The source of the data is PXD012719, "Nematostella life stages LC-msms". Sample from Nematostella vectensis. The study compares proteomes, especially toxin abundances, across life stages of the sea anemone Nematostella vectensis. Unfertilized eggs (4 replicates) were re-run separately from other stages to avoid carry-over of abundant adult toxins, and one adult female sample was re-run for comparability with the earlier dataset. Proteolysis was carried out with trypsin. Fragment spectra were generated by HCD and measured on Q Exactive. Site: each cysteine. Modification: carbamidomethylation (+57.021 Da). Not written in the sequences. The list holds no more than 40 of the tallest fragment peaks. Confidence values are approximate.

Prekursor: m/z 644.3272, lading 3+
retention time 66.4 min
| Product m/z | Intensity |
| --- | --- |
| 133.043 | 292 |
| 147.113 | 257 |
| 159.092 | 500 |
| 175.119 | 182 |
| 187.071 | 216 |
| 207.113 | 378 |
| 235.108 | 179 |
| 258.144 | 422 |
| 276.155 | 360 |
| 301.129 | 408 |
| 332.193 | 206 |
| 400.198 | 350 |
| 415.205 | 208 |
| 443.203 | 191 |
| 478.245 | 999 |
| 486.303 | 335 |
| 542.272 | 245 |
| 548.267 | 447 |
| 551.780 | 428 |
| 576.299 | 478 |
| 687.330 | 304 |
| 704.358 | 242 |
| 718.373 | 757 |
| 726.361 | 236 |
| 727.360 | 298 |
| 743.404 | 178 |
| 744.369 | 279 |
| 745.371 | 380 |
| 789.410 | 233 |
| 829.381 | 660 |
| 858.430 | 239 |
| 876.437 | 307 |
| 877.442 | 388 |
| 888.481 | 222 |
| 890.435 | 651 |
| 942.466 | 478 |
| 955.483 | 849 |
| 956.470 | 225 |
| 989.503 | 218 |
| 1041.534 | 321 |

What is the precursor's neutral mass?
It comes to 1929.960 Da, via (m/z − 1.00728) × 3.

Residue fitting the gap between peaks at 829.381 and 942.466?
The gap comes to 113.085. The residue that fits is leucine or isoleucine (L/I), residue mass 113.084.

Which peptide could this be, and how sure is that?
SFAHVGTEIVWQGKDEK [99%]

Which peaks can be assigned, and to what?
147.113 y1 | 159.092 imm W | 207.113 a2 | 235.108 b2 | 258.144 y2-H2O | 276.155 y2 | 415.205 a4 | 443.203 b4 | 542.272 b5 | 576.299 y5 | 687.330 y6-NH3 | 704.358 y6 | 829.381 b8 | 890.435 y7 | 942.466 b9 | 989.503 y8 | 1041.534 b10
Further peaks fit a co-eluting peptide: YHVVSGTFCSAGLTDNAK (3+), giving 301.129 b2 | 332.193 y3 | 400.198 b3 | 548.267 y5 | 718.373 y7 | 744.369 b7 | 789.410 y8 | 876.437 y9